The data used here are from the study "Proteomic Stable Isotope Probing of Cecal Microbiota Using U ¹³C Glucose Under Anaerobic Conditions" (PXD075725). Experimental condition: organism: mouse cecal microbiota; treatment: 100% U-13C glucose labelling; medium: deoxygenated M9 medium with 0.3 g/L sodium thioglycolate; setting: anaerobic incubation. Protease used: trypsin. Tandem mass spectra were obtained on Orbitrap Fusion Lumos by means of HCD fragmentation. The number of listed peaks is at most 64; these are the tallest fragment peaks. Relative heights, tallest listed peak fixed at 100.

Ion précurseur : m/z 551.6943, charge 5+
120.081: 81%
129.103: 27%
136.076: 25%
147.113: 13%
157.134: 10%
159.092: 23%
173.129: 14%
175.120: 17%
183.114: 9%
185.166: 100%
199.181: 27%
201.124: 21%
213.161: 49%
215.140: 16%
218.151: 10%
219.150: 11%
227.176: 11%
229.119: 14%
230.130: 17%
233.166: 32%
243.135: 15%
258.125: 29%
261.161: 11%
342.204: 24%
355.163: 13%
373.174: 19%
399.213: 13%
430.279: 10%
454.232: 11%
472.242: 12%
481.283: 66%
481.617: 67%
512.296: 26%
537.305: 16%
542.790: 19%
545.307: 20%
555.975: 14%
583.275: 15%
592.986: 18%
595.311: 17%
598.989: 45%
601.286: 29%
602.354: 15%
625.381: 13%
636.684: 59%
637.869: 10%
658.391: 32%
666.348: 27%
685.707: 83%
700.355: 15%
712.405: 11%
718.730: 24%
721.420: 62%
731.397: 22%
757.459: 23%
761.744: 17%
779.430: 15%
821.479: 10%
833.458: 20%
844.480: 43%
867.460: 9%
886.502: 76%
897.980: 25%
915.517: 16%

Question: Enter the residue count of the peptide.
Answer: Residue count: 24.

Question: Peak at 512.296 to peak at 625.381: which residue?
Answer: Gap of 113.085 observed, consistent with residue mass 113.084 for leucine or isoleucine (L/I).

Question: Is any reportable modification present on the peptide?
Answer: Nope.

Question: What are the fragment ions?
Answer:
m/z 175.120: y1
m/z 399.213: y3
m/z 512.296: y4
m/z 625.381: y5
m/z 712.405: y12 2+
m/z 833.458: y14 2+
m/z 555.975: y14 3+
m/z 897.980: y15 2+
m/z 598.989: y15 3+
m/z 636.684: y16 3+
m/z 685.707: y17 3+
m/z 718.730: y18 3+
m/z 761.744: y19 3+
m/z 373.174: b4
m/z 472.242: b5
m/z 601.286: b6
m/z 700.355: b7
m/z 355.163: b4-H2O
m/z 454.232: b5-H2O
m/z 583.275: b6-H2O
m/z 129.103: a2
m/z 120.081: immonium F

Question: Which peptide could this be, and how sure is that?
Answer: VGDTVEVFIENQEDKKGQLILSHR - very high, 99%

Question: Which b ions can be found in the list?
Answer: b4, b5, b6 and b7.

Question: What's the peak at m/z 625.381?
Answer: Peak at m/z 625.381, assigned y5: the last 5 residues (ILSHR), charge 1+.